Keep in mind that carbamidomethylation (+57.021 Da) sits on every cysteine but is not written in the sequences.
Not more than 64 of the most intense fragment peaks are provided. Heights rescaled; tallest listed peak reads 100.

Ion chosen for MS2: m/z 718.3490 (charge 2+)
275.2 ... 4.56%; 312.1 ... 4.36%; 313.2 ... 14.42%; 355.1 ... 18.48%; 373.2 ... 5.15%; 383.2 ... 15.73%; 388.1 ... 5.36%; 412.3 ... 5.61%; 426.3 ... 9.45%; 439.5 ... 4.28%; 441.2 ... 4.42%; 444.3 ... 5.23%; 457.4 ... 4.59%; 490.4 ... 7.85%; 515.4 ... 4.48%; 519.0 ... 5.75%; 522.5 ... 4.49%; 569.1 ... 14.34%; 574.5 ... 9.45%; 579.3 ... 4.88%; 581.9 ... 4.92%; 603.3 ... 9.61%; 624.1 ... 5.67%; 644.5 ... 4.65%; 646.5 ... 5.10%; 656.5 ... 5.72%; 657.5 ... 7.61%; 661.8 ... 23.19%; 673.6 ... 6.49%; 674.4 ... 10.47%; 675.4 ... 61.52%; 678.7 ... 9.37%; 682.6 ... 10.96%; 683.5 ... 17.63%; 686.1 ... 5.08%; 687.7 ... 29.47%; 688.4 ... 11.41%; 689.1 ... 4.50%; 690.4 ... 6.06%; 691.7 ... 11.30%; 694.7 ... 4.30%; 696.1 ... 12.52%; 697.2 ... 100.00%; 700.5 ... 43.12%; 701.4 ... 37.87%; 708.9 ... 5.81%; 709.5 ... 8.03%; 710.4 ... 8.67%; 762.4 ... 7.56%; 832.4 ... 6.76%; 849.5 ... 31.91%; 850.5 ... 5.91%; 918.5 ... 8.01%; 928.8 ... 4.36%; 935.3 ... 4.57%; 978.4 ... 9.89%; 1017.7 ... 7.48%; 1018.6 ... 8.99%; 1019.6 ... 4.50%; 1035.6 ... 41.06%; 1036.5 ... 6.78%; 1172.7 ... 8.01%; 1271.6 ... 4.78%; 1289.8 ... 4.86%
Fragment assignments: {"383.2": "b4-H2O", "490.4": "y4", "603.3": "y11(2+)", "644.5": "y5-NH3", "646.5": "a7", "656.5": "b7-H2O", "674.4": "b7", "709.5": "precursor-H2O(2+)", "762.4": "y6", "832.4": "y7-NH3", "849.5": "y7", "850.5": "y7 iso1", "918.5": "a9", "978.4": "y8", "1018.6": "y9-NH3", "1019.6": "y9-NH3 iso1", "1035.6": "y9", "1036.5": "y9 iso1", "1172.7": "b11-H2O", "1271.6": "b12-H2O"}
ID: ETGIGESTK(carb)DEVK [probable, 90%]
Modifications: carbamylation on K9
Molecular formula: C58H98N16O26
Monoisotopic mass: 1434.6838 Da
Error: -0.3 ppm
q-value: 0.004
Source protein: PTS system trehalose-specific EIIBC component (treP, P39794)
Protein positions: 81-93
Protein's organism: Bacillus subtilis
Neutral mass: 1434.683 Da

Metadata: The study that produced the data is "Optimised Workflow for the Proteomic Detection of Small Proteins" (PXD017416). Organism of origin: Bacillus subtilis subsp. subtilis str. 168. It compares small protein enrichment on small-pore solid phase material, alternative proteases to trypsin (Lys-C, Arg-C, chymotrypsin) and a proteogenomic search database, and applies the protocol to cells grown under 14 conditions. The peptides result from digestion with trypsin. Peptide fragmentation: CID. Fragment tolerance: 0.5 m/z.